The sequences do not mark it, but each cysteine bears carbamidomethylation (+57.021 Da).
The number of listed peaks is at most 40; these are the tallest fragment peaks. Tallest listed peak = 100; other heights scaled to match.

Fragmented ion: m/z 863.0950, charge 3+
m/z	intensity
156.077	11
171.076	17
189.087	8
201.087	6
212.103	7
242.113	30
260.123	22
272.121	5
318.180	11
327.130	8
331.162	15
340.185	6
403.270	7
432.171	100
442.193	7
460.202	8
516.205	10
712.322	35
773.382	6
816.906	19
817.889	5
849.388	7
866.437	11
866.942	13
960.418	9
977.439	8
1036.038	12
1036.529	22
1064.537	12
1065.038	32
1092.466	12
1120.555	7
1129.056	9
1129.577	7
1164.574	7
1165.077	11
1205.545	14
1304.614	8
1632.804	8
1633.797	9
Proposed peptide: TSAAEGPELVSLQVLDQHPVGTSDH [0.99]
Intensity explained: 74%
Backbone bonds with an ion: 17 of 24
Stretches of unproven order: T1-S2, P7-L9, L12-Q13, P19-V20, T22-D24
Annotated peaks:
156.077	11	y1
171.076	17	b2-H2O
189.087	8	b2
201.087	6	int(AE)
212.103	7	unassigned
242.113	30	b3-H2O
260.123	22	b3
272.121	5	int(AAE)
318.180	11	unassigned
327.130	8	unassigned
331.162	15	b4
340.185	6	int(PEL)
403.270	7	unassigned
432.171	100	unassigned
442.193	7	b5-H2O
460.202	8	b5
516.205	10	y5
712.322	35	y7
773.382	6	y14++
816.906	19	y15++
817.889	5	unassigned
849.388	7	y8
866.437	11	y16++
866.942	13	y16++ isotope
960.418	9	y9-NH3
977.439	8	y9
1036.038	12	y19++
1036.529	22	b20++
1064.537	12	y20++
1065.038	32	b21++
1092.466	12	y10
1120.555	7	y21-NH3++
1129.056	9	y21++
1129.577	7	unassigned
1164.574	7	y22++
1165.077	11	y22++ isotope
1205.545	14	y11
1304.614	8	y12
1632.804	8	y15
1633.797	9	y15 isotope

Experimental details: Sampled organism(s): Homo sapiens. Fragmentation mode: HCD.